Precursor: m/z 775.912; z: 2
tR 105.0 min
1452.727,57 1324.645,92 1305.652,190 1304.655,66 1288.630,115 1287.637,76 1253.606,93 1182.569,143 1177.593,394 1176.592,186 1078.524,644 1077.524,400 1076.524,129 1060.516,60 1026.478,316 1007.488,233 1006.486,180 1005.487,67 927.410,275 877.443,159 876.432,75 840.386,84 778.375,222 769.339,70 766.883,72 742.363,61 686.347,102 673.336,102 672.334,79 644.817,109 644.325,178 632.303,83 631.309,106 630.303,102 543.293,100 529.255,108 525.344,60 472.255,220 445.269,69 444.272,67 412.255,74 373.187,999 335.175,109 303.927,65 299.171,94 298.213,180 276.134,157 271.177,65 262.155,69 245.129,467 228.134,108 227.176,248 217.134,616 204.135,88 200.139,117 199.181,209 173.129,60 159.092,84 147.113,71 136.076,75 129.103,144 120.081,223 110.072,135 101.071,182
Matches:
1. LLAAGVVSAMTC[Carbamidomethyl]MVK	0.99
Modified residues: carbamidomethylation on C12
Theoretical neutral mass: 1549.8030 Da
Intensity explained: 21%
Bond coverage: 8 of 14
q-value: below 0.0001
Protein's organism: Mus musculus
Residues whose order the peaks leave open: G5-V6, M10-V14
Annotated peaks: 1026.48 y9, 927.41 y8, 227.18 b2, 199.18 a2, 298.21 b3, 129.10 y1-H2O, 1182.57 y11, 1288.63 b13-H2O isotope, 1253.61 y12, 1324.65 y13, 840.39 y7, 1287.64 b13-H2O, 147.11 y1, 769.34 y6, 525.34 b6

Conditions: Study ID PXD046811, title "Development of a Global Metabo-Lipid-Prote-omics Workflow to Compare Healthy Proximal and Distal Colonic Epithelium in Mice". The sample was taken from Mus musculus. The sample: genotype: wild type; health: healthy. Digest: trypsin. Fragmentation was carried out by HCD, with Q Exactive HF-X as the instrument.